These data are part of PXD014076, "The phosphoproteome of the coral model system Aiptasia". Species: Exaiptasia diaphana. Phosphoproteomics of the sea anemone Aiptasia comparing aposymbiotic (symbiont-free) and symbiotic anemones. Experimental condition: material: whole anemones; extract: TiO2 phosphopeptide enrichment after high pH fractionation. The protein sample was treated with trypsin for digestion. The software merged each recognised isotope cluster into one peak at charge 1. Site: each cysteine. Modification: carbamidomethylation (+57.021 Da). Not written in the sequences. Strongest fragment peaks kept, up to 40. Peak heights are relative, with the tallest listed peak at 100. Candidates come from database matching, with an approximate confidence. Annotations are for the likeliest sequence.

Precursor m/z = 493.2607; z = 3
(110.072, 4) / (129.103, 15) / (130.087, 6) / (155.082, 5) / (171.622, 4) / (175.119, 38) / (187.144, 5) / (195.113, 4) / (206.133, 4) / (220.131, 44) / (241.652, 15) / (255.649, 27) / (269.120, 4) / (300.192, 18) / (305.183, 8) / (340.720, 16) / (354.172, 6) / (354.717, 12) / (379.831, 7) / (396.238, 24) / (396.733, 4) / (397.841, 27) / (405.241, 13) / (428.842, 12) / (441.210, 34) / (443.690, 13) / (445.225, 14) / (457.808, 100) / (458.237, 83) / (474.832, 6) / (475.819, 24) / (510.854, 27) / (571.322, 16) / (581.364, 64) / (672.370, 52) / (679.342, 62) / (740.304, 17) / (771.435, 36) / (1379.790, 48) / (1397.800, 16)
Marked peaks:
175.119 y1
458.237 y4
571.322 y5
672.370 y6
771.435 y7
269.120 b4++
354.172 b6++
441.210 y4-NH3
220.131 b4-H3PO4++
255.649 b5-H3PO4++
305.183 b6-H3PO4++
354.717 b7-H3PO4++
405.241 b8-H3PO4++
445.225 b8-H2O++
155.082 int PG
300.192 int VVT
Candidate: RRGS(+79.97)AVVTLPGER
P(correct): 0.99
Calculated monoisotopic mass: 1476.7562 Da
Share of listed intensity explained: 44%
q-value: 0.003
Residues the ladder does not order: R1-S4, A5-V6, P10-E12